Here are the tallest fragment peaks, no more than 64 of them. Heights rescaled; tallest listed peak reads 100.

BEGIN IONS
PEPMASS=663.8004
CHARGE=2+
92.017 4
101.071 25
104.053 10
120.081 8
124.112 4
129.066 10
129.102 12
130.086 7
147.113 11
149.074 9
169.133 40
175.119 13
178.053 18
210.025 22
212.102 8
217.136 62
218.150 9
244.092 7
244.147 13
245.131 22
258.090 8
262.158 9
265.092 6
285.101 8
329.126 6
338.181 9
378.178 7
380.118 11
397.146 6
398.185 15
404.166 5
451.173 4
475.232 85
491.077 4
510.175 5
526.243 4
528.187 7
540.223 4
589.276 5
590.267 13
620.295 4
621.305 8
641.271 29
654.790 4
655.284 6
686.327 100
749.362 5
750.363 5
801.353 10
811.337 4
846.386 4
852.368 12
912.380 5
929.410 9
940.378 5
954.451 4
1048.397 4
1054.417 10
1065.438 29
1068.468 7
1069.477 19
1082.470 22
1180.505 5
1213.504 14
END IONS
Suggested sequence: IMH(ox)QDPNPC(cam)AK (95%)
Modified residues: oxidation on H3 and carbamidomethylation on C9; Chemical formula: C54H87N17O18S2; Neutral mass: 1325.586 Da
Fragment ions:
y1 +K: 147.113
y2 +A: 218.150
y3 +C(cam): 378.178
y4 +P: 475.232
y5 +N: 589.276
y6 +P: 686.327
y7 +D: 801.353
y8 +Q: 929.410
y9 +H(ox): 1082.470
y10 +M: 1213.504
b2 +IM: 245.131
b3 +H(ox): 398.185
b4 +Q: 526.243
b5 +D: 641.271
b7 +PN: 852.368
y1-H2O: 129.102
y1-NH3: 130.086
y8-NH3: 912.380
y9-NH3: 1065.438
a2: 217.136
precursor-H2O++: 654.790
precursor-NH3++: 655.284
internal PN: 212.102
internal QD: 244.092
internal PC(cam): 258.090
internal MH(ox): 285.101
internal PC(cam)A: 329.126
internal H(ox)QD: 397.146
internal MH(ox)QD: 528.187
internal PNPC(cam)A: 540.223
imm(Q): 101.071
imm(M): 104.053

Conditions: The biological material was derived from Arabidopsis thaliana. The protease here was trypsin.